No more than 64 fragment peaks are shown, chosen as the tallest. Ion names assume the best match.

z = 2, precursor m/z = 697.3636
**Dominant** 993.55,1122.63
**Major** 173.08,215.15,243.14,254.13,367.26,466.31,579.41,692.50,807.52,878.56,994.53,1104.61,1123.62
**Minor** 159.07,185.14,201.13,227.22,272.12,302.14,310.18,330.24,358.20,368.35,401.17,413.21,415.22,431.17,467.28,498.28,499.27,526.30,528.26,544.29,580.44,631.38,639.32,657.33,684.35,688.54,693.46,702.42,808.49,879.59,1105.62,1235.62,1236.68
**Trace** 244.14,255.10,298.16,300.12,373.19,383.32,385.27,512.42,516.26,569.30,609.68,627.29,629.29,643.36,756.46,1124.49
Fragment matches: 993.55 (y9) | 1122.63 (y10) | 994.53 (y9 isotope) | 1123.62 (y10 isotope) | 367.26 (y3) | 466.31 (y4) | 254.13 (b3-H2O) | 878.56 (y8) | 807.52 (y7) | 579.41 (y5) | 692.50 (y6) | 1104.61 (y10-H2O) | 879.59 (y8 isotope) | 1235.62 (y11) | 159.07 (b2) | 808.49 (y7 isotope) | 1236.68 (y11 isotope) | 467.28 (y4 isotope) | 498.28 (b5-H2O) | 693.46 (y6 isotope) | 580.44 (y5 isotope) | 310.18 (y2) | 272.12 (b3) | 688.54 (precursor-H2O++) | 401.17 (b4) | 684.35 (b7-H2O) | 702.42 (b7) | 368.35 (y3 isotope) | 516.26 (b5) | 569.30 (b6-H2O) | 373.19 (a4) | 383.32 (b4-H2O)
Ranked matches:
1) ASLEDADIIVGYK, probability 99%
Elemental formula: C62H100N14O22
Backbone bonds with an ion: 10 of 12
Observed mass: 1392.713 Da
Residues the ladder does not order: A1-S2, Y12-K13

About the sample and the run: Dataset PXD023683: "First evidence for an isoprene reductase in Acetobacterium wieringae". Sample details: organism: enrichment culture (Acetobacterium wieringae and Comamonas sp.); material: cells; medium: H2/bicarbonate minimal medium; treatment: no isoprene; time: 10 days. The proteins underwent trypsin digestion. Instrument: Orbitrap Fusion Lumos; fragmentation: HCD. The fragment scans are low resolution (about ±0.5 m/z).